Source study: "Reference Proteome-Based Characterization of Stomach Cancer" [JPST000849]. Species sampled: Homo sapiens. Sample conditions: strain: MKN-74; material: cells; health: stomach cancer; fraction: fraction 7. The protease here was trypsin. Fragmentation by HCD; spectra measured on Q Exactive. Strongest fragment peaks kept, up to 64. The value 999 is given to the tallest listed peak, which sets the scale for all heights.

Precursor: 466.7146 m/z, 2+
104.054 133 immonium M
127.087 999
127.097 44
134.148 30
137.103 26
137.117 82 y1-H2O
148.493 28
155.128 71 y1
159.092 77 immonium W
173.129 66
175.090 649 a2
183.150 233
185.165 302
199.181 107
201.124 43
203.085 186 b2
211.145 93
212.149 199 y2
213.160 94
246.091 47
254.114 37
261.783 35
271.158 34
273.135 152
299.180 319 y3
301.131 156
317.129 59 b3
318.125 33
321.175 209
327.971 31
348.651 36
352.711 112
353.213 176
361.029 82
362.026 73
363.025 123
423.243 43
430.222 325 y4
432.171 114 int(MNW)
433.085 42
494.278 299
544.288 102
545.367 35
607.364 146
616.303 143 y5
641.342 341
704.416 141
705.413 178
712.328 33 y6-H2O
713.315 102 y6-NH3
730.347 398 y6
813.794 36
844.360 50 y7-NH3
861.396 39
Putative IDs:
#1 AMNWMSGK[Label:13C(6)15N(2)] (confident, 99%)
Mods: a heavy SILAC label on K8
Molecular formula: C33[13C]6H61N9[15N]2O11S2
Share of listed intensity explained: 38%
Cleavages seen: 6 of 7
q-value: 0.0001
Measured neutral mass: 931.415 Da
Order taken from the database: A1-M2